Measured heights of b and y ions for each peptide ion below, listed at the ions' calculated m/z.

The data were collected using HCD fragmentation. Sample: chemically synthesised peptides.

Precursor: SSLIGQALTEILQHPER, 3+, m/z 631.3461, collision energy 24
175.071 ... 4 "b2+"
175.119 ... 2 "y1+"
288.155 ... 19 "b3+"
401.239 ... 6 "b4+"
538.273 ... 4 "y4+"
561.799 ... 5 "y9++"
618.341 ... 7 "y10++"
653.859 ... 15 "y11++"
666.332 ... 3 "y5+"
717.889 ... 12 "y12++"
746.399 ... 100 "y13++"
746.412 ... 100 "b14++"
779.416 ... 4 "y6+"
802.941 ... 39 "y14++"
859.483 ... 13 "y15++"
1122.590 ... 3 "y9+"

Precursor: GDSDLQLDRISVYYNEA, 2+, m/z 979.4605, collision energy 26
173.056 ... 1 "b2+"
219.098 ... 11 "y2+"
260.088 ... 2 "b3+"
333.140 ... 47 "y3+"
375.115 ... 9 "b4+"
488.199 ... 16 "b5+"
496.204 ... 35 "y4+"
557.280 ... 2 "b10++"
600.796 ... 5 "b11++"
616.257 ... 10 "b6+"
650.331 ... 7 "b12++"
659.267 ... 40 "y5+"
729.341 ... 7 "b7+"
731.862 ... 16 "b13++"
758.336 ... 5 "y6+"
813.394 ... 9 "b14++"
844.368 ... 4 "b8+"
845.368 ... 5 "y7+"
870.415 ... 10 "b15++"
934.937 ... 36 "b16++"
1000.469 ... 12 "b9+"
1113.553 ... 31 "b10+"
1114.553 ... 13 "y9+"
1200.585 ... 21 "b11+"
1229.580 ... 11 "y10+"
1299.654 ... 100 "b12+"
1342.664 ... 11 "y11+"
1462.717 ... 56 "b13+"
1470.722 ... 7 "y12+"
1625.781 ... 30 "b14+"
1739.823 ... 4 "b15+"

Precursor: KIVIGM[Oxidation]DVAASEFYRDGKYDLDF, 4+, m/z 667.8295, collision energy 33
166.086 ... 70 "y1+"
242.186 ... 11 "b2+"
281.113 ... 25 "y2+"
329.701 ... 11 "b6++"
341.255 ... 46 "b3+"
387.215 ... 9 "b7++"
394.197 ... 5 "y3+"
431.203 ... 6 "y10+++"
436.749 ... 2 "b8++"
454.339 ... 50 "b4+"
472.268 ... 2 "b9++"
511.360 ... 32 "b5+"
564.770 ... 4 "y9++"
646.301 ... 5 "y10++"
672.288 ... 4 "y5+"
719.836 ... 12 "y11++"
759.040 ... 3 "b20+++"
773.423 ... 100 "b7+"
784.357 ... 9 "y12++"
827.873 ... 29 "y13++"
857.404 ... 6 "y7+"
863.391 ... 40 "y14++"
872.491 ... 14 "b8+"
898.910 ... 74 "y15++"
943.528 ... 7 "b9+"
972.431 ... 2 "y8+"
1005.958 ... 4 "y17++"
1138.057 ... 3 "b20++"

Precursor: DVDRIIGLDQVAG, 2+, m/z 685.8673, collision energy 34
147.076 ... 23 "y2+"
215.103 ... 11 "b2+"
246.145 ... 9 "y3+"
330.130 ... 1 "b3+"
356.703 ... 1 "b6++"
374.203 ... 1 "y4+"
385.214 ... 7 "b7++"
441.756 ... 7 "b8++"
486.231 ... 20 "b4+"
489.230 ... 1 "y5+"
499.269 ... 8 "b9++"
563.299 ... 3 "b10++"
599.315 ... 26 "b5+"
612.833 ... 9 "b11++"
712.399 ... 75 "b6+"
769.420 ... 40 "b7+"
882.504 ... 59 "b8+"
997.531 ... 84 "b9+"
1125.590 ... 100 "b10+"
1156.632 ... 1 "y11+"
1224.658 ... 7 "b11+"

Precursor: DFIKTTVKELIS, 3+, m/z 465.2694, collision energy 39
106.050 ... 100 "y1+"
219.134 ... 6 "y2+"
263.103 ... 55 "b2+"
376.187 ... 11 "b3+"
395.239 ... 2 "y7++"
504.282 ... 3 "b4+"
531.795 ... 13 "b9++"
588.337 ... 7 "b10++"
589.356 ... 5 "y5+"
605.329 ... 10 "b5+"
688.424 ... 9 "y6+"
706.377 ... 6 "b6+"
805.445 ... 8 "b7+"
933.540 ... 2 "b8+"
1062.583 ... 2 "b9+"

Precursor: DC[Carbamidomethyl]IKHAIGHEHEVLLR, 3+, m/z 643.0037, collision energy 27
175.119 ... 44 "y1+"
276.065 ... 56 "b2+"
383.732 ... 15 "y6++"
389.149 ... 8 "b3+"
401.287 ... 6 "y3+"
448.253 ... 9 "y7++"
500.355 ... 12 "y4+"
516.756 ... 22 "b9++"
545.294 ... 23 "y9++"
581.277 ... 28 "b10++"
601.836 ... 14 "y10++"
629.398 ... 22 "y5+"
705.884 ... 100 "y12++"
714.328 ... 9 "b12++"
725.340 ... 8 "b6+"
766.457 ... 27 "y6+"
769.931 ... 74 "y13++"
820.404 ... 10 "b14++"
826.473 ... 21 "y14++"
895.500 ... 16 "y7+"
1089.580 ... 9 "y9+"

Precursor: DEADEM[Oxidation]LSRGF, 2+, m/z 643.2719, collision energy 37
166.086 ... 10 "y1+"
223.108 ... 5 "y2+"
245.077 ... 100 "b2+"
316.114 ... 15 "b3+"
363.684 ... 1 "y6++"
379.209 ... 17 "y3+"
431.141 ... 6 "b4+"
466.241 ... 50 "y4+"
560.183 ... 2 "b5+"
579.325 ... 49 "y5+"
726.360 ... 18 "y6+"
855.403 ... 14 "y7+"
970.430 ... 14 "y8+"
1041.467 ... 10 "y9+"

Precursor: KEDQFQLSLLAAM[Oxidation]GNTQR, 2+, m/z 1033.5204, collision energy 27
175.119 ... 73 "y1+"
373.172 ... 66 "b3+"
501.230 ... 17 "b4+"
575.290 ... 44 "y5+"
648.299 ... 19 "b5+"
722.325 ... 29 "y6+"
776.357 ... 38 "b6+"
793.362 ... 61 "y7+"
864.399 ... 96 "y8+"
889.441 ... 55 "b7+"
976.473 ... 37 "b8+"
977.483 ... 67 "y9+"
1089.557 ... 29 "b9+"
1090.567 ... 44 "y10+"
1177.599 ... 100 "y11+"
1202.642 ... 39 "b10+"
1290.683 ... 24 "y12+"
1418.742 ... 20 "y13+"

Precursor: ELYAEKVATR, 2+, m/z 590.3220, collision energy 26
175.119 ... 6 "y1+"
243.134 ... 29 "b2+"
276.167 ... 4 "y2+"
287.687 ... 1 "y5++"
347.204 ... 16 "y3+"
352.208 ... 1 "y6++"
387.727 ... 11 "y7++"
406.197 ... 12 "b3+"
446.272 ... 21 "y4+"
469.259 ... 100 "y8++"
477.234 ... 6 "b4+"
525.801 ... 26 "y9++"
574.367 ... 25 "y5+"
606.277 ... 5 "b5+"
703.410 ... 21 "y6+"
774.447 ... 29 "y7+"
833.440 ... 3 "b7+"
937.510 ... 24 "y8+"
1005.525 ... 1 "b9+"

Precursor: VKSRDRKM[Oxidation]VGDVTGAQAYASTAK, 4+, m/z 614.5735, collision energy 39
147.113 ... 50 "y1+"
218.150 ... 38 "y2+"
228.171 ... 4 "b2+"
319.198 ... 39 "y3+"
406.230 ... 59 "y4+"
430.231 ... 17 "b11+++"
471.304 ... 7 "b4+"
477.267 ... 78 "y5+"
496.937 ... 4 "b13+++"
515.944 ... 15 "b14+++"
586.331 ... 17 "b5+"
587.330 ... 10 "b10++"
640.330 ... 83 "y6+"
644.843 ... 100 "b11++"
694.377 ... 15 "b12++"
711.367 ... 85 "y7+"
742.432 ... 22 "b6+"
744.901 ... 11 "b13++"
773.412 ... 85 "b14++"
808.930 ... 35 "b15++"
839.426 ... 17 "y8+"
872.960 ... 10 "b16++"
908.478 ... 5 "b17++"
967.484 ... 7 "y10+"

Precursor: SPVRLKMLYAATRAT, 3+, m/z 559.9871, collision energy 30
120.066 ... 4 "y1+"
185.092 ... 6 "b2+"
191.103 ... 1 "y2+"
260.148 ... 1 "y5++"
284.160 ... 2 "b3+"
295.666 ... 1 "y6++"
341.224 ... 9 "b6++"
347.204 ... 3 "y3+"
377.198 ... 7 "y7++"
406.744 ... 27 "b7++"
433.740 ... 2 "y8++"
440.262 ... 7 "b4+"
448.251 ... 17 "y4+"
463.286 ... 43 "b8++"
519.289 ... 63 "y5+"
544.818 ... 25 "b9++"
553.346 ... 7 "b5+"
563.308 ... 2 "y10++"
580.336 ... 11 "b10++"
590.326 ... 100 "y6+"
615.855 ... 3 "b11++"
681.441 ... 22 "b6+"
697.900 ... 1 "y12++"
744.429 ... 1 "b13++"
747.435 ... 5 "y13++"
753.389 ... 68 "y7+"
779.948 ... 1 "b14++"
795.961 ... 2 "y14++"
812.481 ... 12 "b7+"
866.473 ... 13 "y8+"
925.565 ... 8 "b8+"
997.514 ... 4 "y9+"
1088.629 ... 1 "b9+"

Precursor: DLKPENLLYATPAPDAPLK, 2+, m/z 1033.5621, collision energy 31
147.113 ... 14 "y1+"
229.118 ... 4 "b2+"
260.197 ... 6 "y2+"
357.250 ... 65 "y3+"
428.287 ... 56 "y4+"
543.314 ... 3 "y5+"
583.309 ... 8 "b5+"
640.366 ... 71 "y6+"
697.352 ... 4 "b6+"
711.404 ... 6 "y7+"
808.456 ... 100 "y8+"
810.436 ... 13 "b7+"
855.459 ... 11 "y16++"
909.504 ... 46 "y9+"
919.507 ... 18 "y17++"
923.520 ... 11 "b8+"
976.049 ... 5 "y18++"
980.541 ... 43 "y10+"
1086.583 ... 8 "b9+"
1143.604 ... 61 "y11+"
1157.620 ... 7 "b10+"
1256.688 ... 37 "y12+"
1258.668 ... 13 "b11+"
1369.773 ... 8 "y13+"
1426.758 ... 5 "b13+"
1483.816 ... 8 "y14+"
1612.858 ... 4 "y15+"
1638.837 ... 3 "b15+"
1709.911 ... 58 "y16+"

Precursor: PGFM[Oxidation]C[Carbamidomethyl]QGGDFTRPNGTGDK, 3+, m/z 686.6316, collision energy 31
147.113 ... 76 "y1+"
155.081 ... 80 "b2+"
262.140 ... 20 "y2+"
302.150 ... 43 "b3+"
319.161 ... 23 "y3+"
449.185 ... 42 "b4+"
473.241 ... 15 "y9++"
477.230 ... 11 "y5+"
546.775 ... 100 "y10++"
591.273 ... 35 "y6+"
661.310 ... 79 "y13++"
685.784 ... 15 "b12++"
688.326 ... 39 "y7+"
725.339 ... 32 "y14++"
737.275 ... 13 "b6+"
805.355 ... 82 "y15++"
870.367 ... 15 "b16++"
878.872 ... 41 "y16++"
945.475 ... 35 "y9+"
952.407 ... 23 "y17++"
956.391 ... 44 "b18++"
966.344 ... 36 "b9+"
980.917 ... 46 "y18++"
1092.543 ... 19 "y10+"
1321.613 ... 18 "y13+"